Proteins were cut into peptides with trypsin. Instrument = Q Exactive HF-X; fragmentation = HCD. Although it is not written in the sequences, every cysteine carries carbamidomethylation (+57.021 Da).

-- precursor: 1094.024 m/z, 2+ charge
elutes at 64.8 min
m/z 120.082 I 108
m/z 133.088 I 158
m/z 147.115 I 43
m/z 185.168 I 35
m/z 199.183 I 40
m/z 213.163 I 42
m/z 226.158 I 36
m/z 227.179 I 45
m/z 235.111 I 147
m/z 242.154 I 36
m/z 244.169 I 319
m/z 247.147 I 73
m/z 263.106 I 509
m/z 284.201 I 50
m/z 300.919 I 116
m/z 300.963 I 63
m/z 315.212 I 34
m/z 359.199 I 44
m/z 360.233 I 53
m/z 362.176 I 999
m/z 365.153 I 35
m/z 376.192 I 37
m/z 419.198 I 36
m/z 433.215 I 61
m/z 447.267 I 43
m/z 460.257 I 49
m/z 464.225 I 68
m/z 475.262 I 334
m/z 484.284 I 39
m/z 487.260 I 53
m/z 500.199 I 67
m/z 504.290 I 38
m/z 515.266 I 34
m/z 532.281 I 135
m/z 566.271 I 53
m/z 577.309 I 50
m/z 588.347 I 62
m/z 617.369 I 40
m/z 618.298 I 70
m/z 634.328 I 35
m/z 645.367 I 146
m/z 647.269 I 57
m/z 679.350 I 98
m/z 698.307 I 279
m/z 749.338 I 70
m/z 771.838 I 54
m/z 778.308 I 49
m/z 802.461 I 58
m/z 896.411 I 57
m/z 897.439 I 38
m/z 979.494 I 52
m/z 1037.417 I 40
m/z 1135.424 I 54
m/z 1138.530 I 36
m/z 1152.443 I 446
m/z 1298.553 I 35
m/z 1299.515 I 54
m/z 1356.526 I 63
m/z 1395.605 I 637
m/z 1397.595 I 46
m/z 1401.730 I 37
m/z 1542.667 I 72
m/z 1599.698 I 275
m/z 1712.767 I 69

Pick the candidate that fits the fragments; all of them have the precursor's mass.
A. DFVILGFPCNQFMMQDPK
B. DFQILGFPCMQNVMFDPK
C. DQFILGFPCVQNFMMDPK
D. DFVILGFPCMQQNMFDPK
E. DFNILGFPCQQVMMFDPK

The answer is A. Matched b and y ions by option: 19 for A, 4 for B, 3 for C, 15 for D and 4 for E.

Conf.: almost certain, 99%
Interpreted peaks: 120.082 is immonium F, 147.115 is y1, 185.168 is int VI-CO, 199.183 is int IL-CO, 213.163 is int VI, 226.158 is y2-H2O, 227.179 is int IL, 235.111 is a2, 244.169 is y2, 247.147 is int FV, 263.106 is b2, 284.201 is int ILG, 359.199 is y3, 360.233 is int FVI, 362.176 is b3, 447.267 is a4, 475.262 is b4, 487.260 is y4, 500.199 is int PCNQ, 588.347 is b5, 617.369 is a6, 618.298 is y5, 645.367 is b6, 647.269 is int PCNQF, 698.307 is y11^2, 749.338 is y6, 771.838 is y12^2, 778.308 is int PCNQFM, 896.411 is y7, 1138.530 is y9, 1298.553 is y10, 1395.605 is y11, 1542.667 is y12, 1599.698 is y13, 1712.767 is y14